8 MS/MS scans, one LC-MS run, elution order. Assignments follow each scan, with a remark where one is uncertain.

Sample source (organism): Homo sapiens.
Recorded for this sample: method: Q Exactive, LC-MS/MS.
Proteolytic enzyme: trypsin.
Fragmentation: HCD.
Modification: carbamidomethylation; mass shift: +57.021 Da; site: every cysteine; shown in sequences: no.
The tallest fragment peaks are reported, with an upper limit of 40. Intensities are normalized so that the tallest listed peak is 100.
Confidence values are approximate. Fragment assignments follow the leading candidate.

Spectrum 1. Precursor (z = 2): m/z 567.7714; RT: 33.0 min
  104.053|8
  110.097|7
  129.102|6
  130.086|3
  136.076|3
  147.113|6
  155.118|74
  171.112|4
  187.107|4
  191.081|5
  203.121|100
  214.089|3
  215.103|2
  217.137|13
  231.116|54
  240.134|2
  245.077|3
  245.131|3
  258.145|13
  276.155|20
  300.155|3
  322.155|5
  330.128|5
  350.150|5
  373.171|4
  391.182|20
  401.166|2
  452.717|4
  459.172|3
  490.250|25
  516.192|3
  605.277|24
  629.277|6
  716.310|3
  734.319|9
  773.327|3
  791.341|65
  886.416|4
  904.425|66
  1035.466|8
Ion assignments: 147.113 [y(1) +K] | 276.155 [y(2) +E] | 391.182 [y(3) +D] | 490.250 [y(4) +V] | 605.277 [y(5) +N(+0.98)] | 734.319 [y(6) +E] | 791.341 [y(7) +G] | 904.425 [y(8) +I] | 452.717 [y(8)++] | 1035.466 [y(9) +M] | 231.116 [b(2) +VM] | 129.102 [y(1)-H2O] | 130.086 [y(1)-NH3] | 258.145 [y(2)-H2O] | 373.171 [y(3)-H2O] | 716.310 [y(6)-H2O] | 773.327 [y(7)-H2O] | 886.416 [y(8)-H2O] | 203.121 [a(2)] | 171.112 [int. IG] | 187.107 [int. N(+0.98)V-CO] | 215.103 [int. N(+0.98)V] | 217.137 [int. MI-CO] | 245.077 [int. EN(+0.98)] | 245.131 [int. MI] | 300.155 [int. IGE] | 330.128 [int. N(+0.98)VD] | 401.166 [int. GEN(+0.98)V] | 459.172 [int. EN(+0.98)VD] | 104.053 [immonium M]
Ranked matches:
1) VMIGEN(+0.98)VDEK (almost certain, 99%)
Precursor neutral mass: 1133.528 Da

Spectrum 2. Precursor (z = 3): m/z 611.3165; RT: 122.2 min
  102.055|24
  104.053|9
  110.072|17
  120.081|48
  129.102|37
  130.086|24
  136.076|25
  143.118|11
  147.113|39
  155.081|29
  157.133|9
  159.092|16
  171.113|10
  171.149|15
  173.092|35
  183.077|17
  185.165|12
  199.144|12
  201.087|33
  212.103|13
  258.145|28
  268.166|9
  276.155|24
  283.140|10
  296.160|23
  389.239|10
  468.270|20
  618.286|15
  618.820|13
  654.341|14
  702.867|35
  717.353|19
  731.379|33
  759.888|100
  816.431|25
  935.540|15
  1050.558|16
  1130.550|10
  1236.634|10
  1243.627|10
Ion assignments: 147.113 [y(1) +K] | 276.155 [y(2) +E] | 389.239 [y(3) +I] | 468.270 [y(7)++] | 1050.558 [y(8) +D] | 1236.634 [y(9) +W] | 618.820 [y(9)++] | 654.341 [y(10)++ +A] | 702.867 [y(11)++ +P] | 731.379 [y(12)++ +G] | 759.888 [y(13)++ +G] | 816.431 [y(14)++ +L] | 201.087 [b(2) +EA] | 129.102 [y(1)-H2O] | 130.086 [y(1)-NH3] | 258.145 [y(2)-H2O] | 183.077 [b(2)-H2O] | 296.160 [b(3)-H2O] | 102.055 [a(1)] | 173.092 [a(2)] | 143.118 [int. LG-CO] | 155.081 [int. GP] | 171.113 [int. LG] | 212.103 [int. GGP] | 283.140 [int. GGPA] | 136.076 [immonium Y] | 159.092 [immonium W]
Ranked matches:
1) EALGGPAWDYRNIIEK (almost certain, 99%)
Precursor neutral mass: 1830.928 Da

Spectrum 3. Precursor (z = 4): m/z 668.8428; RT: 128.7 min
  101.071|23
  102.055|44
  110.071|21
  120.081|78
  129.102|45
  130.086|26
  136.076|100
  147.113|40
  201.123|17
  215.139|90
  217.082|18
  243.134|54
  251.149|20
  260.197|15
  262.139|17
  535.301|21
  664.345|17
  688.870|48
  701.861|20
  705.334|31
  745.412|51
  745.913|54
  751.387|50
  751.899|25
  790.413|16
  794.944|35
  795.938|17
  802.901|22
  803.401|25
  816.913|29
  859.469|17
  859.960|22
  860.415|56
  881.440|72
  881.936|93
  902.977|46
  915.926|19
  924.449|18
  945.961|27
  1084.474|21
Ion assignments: 147.113 [y(1) +K] | 535.301 [y(4) +TMR] | 664.345 [y(5) +E] | 751.387 [y(6) +S] | 688.870 [y(12)++] | 745.412 [y(13)++ +L] | 794.944 [y(14)++ +V] | 859.469 [y(15)++ +E] | 902.977 [y(16)++ +S] | 705.334 [b(5)] | 1084.474 [b(8) +YSE] | 129.102 [y(1)-H2O] | 130.086 [y(1)-NH3] | 101.071 [immonium Q] | 102.055 [immonium E] | 120.081 [immonium F] | 136.076 [immonium Y] | 745.913 [y(13)++ isotope]
Ranked matches:
1) KWDQFYSEVLGRPTTLSETMRK (highly likely, 90%)
Precursor neutral mass: 2671.342 Da

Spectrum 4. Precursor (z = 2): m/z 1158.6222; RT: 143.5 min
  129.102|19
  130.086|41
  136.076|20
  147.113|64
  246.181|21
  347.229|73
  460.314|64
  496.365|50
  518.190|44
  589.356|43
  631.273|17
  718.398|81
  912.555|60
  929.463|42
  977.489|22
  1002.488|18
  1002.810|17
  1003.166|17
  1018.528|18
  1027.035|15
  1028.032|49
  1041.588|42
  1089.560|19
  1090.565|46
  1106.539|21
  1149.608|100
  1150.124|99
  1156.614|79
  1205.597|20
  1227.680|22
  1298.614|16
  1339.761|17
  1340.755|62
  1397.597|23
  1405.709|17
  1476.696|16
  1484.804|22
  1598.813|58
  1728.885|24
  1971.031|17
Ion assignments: 147.113 [y(1) +K] | 246.181 [y(2) +V] | 347.229 [y(3) +T] | 460.314 [y(4) +L] | 589.356 [y(5) +E] | 718.398 [y(6) +E] | 1089.560 [y(10)] | 496.365 [b(4)] | 912.555 [b(8)] | 1041.588 [b(9) +E] | 1156.614 [b(10) +N(+0.98)] | 1227.680 [b(11) +A] | 1340.755 [b(12) +L] | 1484.804 [b(14) +SG] | 1598.813 [b(15) +N] | 129.102 [y(1)-H2O] | 130.086 [y(1)-NH3] | 1027.035 [b(19)-H2O++] | 1149.608 [p-H2O++] | 1150.124 [p-NH3++]
Ranked matches:
1) IRLISLTDEN(+0.98)ALSGNEELTVK (about even, 50%)
2) IRLISLTDENALSGN(+0.98)EELTVK (about even, 45%)
The site of the modification is ambiguous.
Precursor neutral mass: 2315.230 Da

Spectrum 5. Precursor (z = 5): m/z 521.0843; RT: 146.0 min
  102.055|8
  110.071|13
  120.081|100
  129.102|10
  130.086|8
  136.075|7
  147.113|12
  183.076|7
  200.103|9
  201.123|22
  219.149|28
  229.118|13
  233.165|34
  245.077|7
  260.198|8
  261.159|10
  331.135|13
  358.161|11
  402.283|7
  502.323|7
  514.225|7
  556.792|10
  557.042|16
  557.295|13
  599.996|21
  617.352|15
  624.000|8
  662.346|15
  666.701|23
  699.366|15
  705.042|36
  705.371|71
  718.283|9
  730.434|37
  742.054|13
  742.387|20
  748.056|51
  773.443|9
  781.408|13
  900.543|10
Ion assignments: 147.113 [y(1) +K] | 402.283 [y(3) +VR] | 773.443 [y(12)++] | 599.996 [y(14)+++ +HD] | 666.701 [y(16)+++ +SI] | 705.042 [y(17)+++ +D] | 748.056 [y(18)+++ +E] | 261.159 [b(2) +LF] | 129.102 [y(1)-H2O] | 130.086 [y(1)-NH3] | 233.165 [a(2)] | 201.123 [int. SI] | 229.118 [int. VE] | 245.077 [int. ED] | 358.161 [int. VEE] | 102.055 [immonium E] | 110.071 [immonium H] | 120.081 [immonium F] | 705.371 [y(17)+++ isotope]
Ranked matches:
1) LFVEDSIHDEFVRRVVEEVRK (highly likely, 90%)
Precursor neutral mass: 2600.385 Da

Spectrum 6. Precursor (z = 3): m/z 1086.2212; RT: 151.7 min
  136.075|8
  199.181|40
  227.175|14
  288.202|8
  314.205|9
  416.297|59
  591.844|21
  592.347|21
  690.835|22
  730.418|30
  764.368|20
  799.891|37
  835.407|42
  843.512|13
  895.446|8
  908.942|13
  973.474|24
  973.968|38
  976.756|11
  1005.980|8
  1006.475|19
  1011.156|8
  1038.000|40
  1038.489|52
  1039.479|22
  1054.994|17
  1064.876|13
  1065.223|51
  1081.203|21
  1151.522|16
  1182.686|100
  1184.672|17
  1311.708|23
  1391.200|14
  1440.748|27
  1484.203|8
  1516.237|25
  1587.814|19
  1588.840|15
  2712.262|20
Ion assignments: 416.297 [y(3) +IRK] | 730.418 [y(6) +AQD] | 843.512 [y(7) +L] | 1182.686 [y(10) +PEL] | 591.844 [y(10)++] | 1311.708 [y(11) +E] | 1440.748 [y(12) +E] | 1587.814 [y(13) +F] | 227.175 [b(2) +LI] | 314.205 [b(3) +S] | 973.474 [b(8)] | 690.835 [b(12)++] | 764.368 [b(13)++ +F] | 799.891 [b(14)++ +A] | 835.407 [b(15)++ +A] | 908.942 [b(16)++ +F] | 1038.000 [b(18)++ +EE] | 199.181 [a(2)] | 136.075 [immonium Y] | 592.347 [y(10)++ isotope]
Ranked matches:
1) LISYSYM(+15.99)VRGGHFAAFEEPELLAQDIRK (highly likely, 90%)
Precursor neutral mass: 3255.642 Da

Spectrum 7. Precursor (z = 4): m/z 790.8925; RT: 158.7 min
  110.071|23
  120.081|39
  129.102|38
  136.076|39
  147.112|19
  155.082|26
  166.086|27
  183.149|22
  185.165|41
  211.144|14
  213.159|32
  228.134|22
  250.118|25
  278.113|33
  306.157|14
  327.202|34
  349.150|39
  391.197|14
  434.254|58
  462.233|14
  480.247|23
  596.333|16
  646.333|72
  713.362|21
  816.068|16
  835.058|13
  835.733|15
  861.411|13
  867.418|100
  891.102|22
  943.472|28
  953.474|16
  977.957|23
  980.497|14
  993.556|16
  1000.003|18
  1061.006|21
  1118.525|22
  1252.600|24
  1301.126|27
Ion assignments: 147.112 [y(1) +K] | 434.254 [y(3) +MR] | 646.333 [y(5) +PD] | 1061.006 [y(18)++] | 1118.525 [y(19)++ +D] | 816.068 [y(21)+++ +PL] | 867.418 [y(23)+++ +PG] | 891.102 [y(24)+++ +A] | 213.159 [b(2) +VL] | 327.202 [b(3) +N] | 129.102 [y(1)-H2O] | 185.165 [a(2)] | 155.082 [int. PG] | 183.149 [int. PL-CO] | 211.144 [int. PL] | 228.134 [int. LN] | 250.118 [int. NY-CO] | 278.113 [int. NY] | 349.150 [int. NYA] | 391.197 [int. LNY] | 462.233 [int. LNYA] | 480.247 [int. PGPLD] | 136.076 [immonium Y]
Ranked matches:
1) VLNYAPGPLDTDMQQLARETSVDPDMRK (highly likely, 90%)
Precursor neutral mass: 3159.541 Da

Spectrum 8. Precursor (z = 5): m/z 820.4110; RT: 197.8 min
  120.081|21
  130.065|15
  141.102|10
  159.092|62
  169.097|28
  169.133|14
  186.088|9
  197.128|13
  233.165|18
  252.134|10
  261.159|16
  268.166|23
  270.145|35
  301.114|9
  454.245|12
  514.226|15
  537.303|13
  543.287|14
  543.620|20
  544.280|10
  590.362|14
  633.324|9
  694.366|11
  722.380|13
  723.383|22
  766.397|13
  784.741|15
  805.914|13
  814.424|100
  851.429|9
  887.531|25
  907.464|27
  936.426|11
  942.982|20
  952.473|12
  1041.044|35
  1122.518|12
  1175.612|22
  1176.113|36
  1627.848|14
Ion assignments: 590.362 [y(5)] | 887.531 [y(8) +PSL] | 722.380 [y(13)++] | 1627.848 [y(15) +PS] | 814.424 [y(15)++] | 543.287 [y(15)+++] | 907.464 [y(16)++ +W] | 942.982 [y(17)++ +A] | 1041.044 [y(19)++ +PV] | 694.366 [y(19)+++] | 1175.612 [y(22)++ +PAT] | 261.159 [b(2) +LF] | 633.324 [b(6)] | 936.426 [b(9) +TSD] | 1122.518 [b(10) +W] | 805.914 [y(15)-NH3++] | 544.280 [b(5)-H2O] | 233.165 [a(2)] | 141.102 [int. PA-CO] | 169.097 [int. PA] | 169.133 [int. VP-CO] | 186.088 [int. NA] | 197.128 [int. VP] | 252.134 [int. PAT-H2O] | 268.166 [int. VPA] | 270.145 [int. PAT] | 301.114 [int. ANN(+0.98)] | 454.245 [int. PVAW] | 537.303 [int. PATPVA] | 120.081 [immonium F] | 159.092 [immonium W] | 543.620 [y(15)+++ isotope] | 1176.113 [y(22)++ isotope]
Ranked matches:
1) LFATEATSDWLNANN(+0.98)VPATPVAWPSQEGQNPSLSSIRK (less likely, 30%)
2) LFATEATSDWLNAN(+0.98)NVPATPVAWPSQEGQNPSLSSIRK (less likely, 30%)
3) LFATEATSDWLN(+0.98)ANNVPATPVAWPSQEGQNPSLSSIRK (less likely, 25%)
The site of the modification is ambiguous.
Precursor neutral mass: 4097.019 Da